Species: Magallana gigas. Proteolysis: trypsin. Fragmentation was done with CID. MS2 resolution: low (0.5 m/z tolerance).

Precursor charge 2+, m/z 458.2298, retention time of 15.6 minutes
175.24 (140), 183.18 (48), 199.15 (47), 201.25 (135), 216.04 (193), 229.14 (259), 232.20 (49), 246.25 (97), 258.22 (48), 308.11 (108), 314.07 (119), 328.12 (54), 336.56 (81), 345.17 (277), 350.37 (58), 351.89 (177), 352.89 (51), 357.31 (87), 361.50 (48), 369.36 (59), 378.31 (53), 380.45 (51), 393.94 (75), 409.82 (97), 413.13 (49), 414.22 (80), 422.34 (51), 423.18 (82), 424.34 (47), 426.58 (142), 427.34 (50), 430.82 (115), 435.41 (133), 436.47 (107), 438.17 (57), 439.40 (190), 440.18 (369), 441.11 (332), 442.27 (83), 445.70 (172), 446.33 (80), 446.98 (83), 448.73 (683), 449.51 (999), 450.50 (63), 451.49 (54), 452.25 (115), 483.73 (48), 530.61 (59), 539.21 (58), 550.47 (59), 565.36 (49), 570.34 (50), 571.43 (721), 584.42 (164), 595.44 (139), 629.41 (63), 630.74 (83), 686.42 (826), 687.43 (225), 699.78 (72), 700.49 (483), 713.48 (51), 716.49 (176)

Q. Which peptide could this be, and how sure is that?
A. SQEPEIGR [0.99]

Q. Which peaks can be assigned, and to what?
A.
- 175.24: y1
- 199.15: b2-NH3
- 216.04: b2
- 232.20: y2
- 328.12: b3-NH3
- 345.17: b3 or y3
- 449.51: prec-H2O++
- 571.43: y5
- 700.49: y6
- 713.48: a7

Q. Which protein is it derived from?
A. Metalloendopeptidase (A0A8W8IR81), residues 261 to 268; it is shared, with other genes numbering 3.

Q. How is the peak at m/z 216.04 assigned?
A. m/z: 216.04 | Ion: b2 | Description: the first 2 residues (SQ), charge 1+

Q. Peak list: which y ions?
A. y1, y2, y5 and y6.